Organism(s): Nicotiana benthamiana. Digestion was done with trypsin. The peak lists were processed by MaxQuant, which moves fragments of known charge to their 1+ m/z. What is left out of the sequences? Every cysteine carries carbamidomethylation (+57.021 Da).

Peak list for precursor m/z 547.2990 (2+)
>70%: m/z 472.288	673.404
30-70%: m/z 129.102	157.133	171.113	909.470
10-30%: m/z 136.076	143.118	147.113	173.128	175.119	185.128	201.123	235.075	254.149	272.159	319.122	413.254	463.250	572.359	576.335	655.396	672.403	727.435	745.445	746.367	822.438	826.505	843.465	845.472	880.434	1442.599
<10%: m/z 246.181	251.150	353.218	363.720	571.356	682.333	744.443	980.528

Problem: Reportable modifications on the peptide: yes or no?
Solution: Yes. Modification entry: oxidation on M4.

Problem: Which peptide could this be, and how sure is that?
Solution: ALSM[Oxidation]VLSQTK
Confidence in the match: confident
Lower-ranked matches: none

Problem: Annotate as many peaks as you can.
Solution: {"147.113": "y1", "463.250": "y4", "576.335": "y5", "822.438": "y7", "909.470": "y8", "185.128": "b2", "272.159": "b3", "129.102": "y1-18", "845.472": "y8-64", "254.149": "b3-18", "157.133": "a2"}